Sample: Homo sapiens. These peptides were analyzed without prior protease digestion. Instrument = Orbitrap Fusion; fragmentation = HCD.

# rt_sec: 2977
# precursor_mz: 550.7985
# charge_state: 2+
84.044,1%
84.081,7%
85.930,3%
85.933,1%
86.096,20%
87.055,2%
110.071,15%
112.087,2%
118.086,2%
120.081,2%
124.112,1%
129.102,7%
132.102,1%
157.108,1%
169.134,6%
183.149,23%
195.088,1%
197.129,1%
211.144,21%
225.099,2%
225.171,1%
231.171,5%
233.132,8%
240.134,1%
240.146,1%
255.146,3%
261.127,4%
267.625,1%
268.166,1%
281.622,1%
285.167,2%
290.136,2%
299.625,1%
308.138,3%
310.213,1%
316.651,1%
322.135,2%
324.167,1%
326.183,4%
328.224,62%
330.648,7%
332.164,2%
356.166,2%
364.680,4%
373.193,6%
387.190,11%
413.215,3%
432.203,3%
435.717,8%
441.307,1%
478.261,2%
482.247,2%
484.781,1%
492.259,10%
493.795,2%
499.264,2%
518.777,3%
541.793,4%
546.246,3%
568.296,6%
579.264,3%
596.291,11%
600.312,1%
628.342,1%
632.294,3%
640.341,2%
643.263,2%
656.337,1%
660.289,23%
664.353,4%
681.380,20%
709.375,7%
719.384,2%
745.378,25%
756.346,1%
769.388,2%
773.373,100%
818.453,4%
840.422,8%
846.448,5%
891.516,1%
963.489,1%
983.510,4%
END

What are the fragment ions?
- y1, 118.086
- y2, 231.171
- y3, 328.224
- y4, 441.307
- b2, 285.167
- b3, 432.203
- b4, 546.246
- b5, 660.289
- b5^2, 330.648
- b6, 773.373
- b6^2, 387.190
- b7^2, 435.717
- b8, 983.510
- b8^2, 492.259
- y3-H2O, 310.213
- b4-CH4SO, 482.247
- b5-CH4SO, 596.291
- b5-NH3, 643.263
- b5-NH3^2, 322.135
- b6-CH4SO, 709.375
- b6-NH3, 756.346
- a5, 632.294
- a6, 745.378
- parent-H2O^2, 541.793
- int(IP-CO), 183.149
- int(IP), 211.144
- Imm-Q-NH3, 84.044
- Imm-L/I, 86.096
- Imm-N, 87.055
- Imm-R-NH3, 112.087

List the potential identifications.
  RQM[+15.9949]NNIPLV, probability 0.99
Probably mixed in: M[+15.9949]LAENISHGL, charge 2, m/z 550.77; its peaks: y1 132.102, b2 261.127, y3 326.183, b3 332.164, y4 413.215, y6 640.341, y7 769.388, y8 840.422